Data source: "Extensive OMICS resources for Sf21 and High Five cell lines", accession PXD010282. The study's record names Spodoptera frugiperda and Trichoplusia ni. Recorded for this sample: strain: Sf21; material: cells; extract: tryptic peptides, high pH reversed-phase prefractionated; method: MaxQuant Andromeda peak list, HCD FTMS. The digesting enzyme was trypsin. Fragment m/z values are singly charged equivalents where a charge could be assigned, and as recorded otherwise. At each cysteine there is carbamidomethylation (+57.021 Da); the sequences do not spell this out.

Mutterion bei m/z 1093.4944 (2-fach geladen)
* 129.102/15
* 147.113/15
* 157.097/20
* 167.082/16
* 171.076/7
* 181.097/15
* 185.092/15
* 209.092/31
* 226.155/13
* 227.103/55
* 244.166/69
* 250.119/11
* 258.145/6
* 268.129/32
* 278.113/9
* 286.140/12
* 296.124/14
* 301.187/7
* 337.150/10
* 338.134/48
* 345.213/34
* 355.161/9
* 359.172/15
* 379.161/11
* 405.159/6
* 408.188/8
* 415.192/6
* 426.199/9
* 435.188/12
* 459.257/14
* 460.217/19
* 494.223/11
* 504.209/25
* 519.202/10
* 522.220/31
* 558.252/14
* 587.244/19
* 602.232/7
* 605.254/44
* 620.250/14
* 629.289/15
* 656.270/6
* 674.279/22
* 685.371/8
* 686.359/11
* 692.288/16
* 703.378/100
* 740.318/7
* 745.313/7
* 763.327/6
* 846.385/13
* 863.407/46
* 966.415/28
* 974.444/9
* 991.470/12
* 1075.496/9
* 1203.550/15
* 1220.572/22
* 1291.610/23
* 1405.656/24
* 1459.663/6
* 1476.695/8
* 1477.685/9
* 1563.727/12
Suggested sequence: [Gln->pyro-Glu]-QPEPSTSANAQTQCPFNTPK (99%)
Mods: cyclisation to pyroglutamate on the N-terminus
Elemental formula: C92H140N26O34S
Theoretical neutral mass: 2184.9746 Da
Bonds covered: 16 of 19
Order taken from the database: Q1-P2, Q11-T12, P15-F16
Assigned peaks: 129.102: y1-18; 147.113: y1; 157.097: internal PS-28; 167.082: internal PS-18; 181.097: a2; 185.092: internal PS; 209.092: b2; 226.155: y2-18; 227.103: internal PE; 244.166: y2; 268.129: internal PST-18; 286.140: internal PST; 338.134: b3; 345.213: y3; 359.172: internal PFN; 405.159: internal CPF; 415.192: internal NAQT; 435.188: b4; 459.257: y4; 460.217: internal PFNT; 494.223: a5; 504.209: b5-18; 519.202: internal CPFN; 522.220: b5; 558.252: internal PSTSAN; 605.254: b6-18; 685.371: y6-18; 692.288: b7-18; 703.378: y6; 763.327: b8-18; 846.385: y7-17; 863.407: y7; 966.415: b10; 974.444: y8-17; 991.470: y8; 1075.496: y9-17; 1203.550: y10-17; 1220.572: y10; 1291.610: y11; 1405.656: y12; 1459.663: y13-17; 1476.695: y13; 1563.727: y14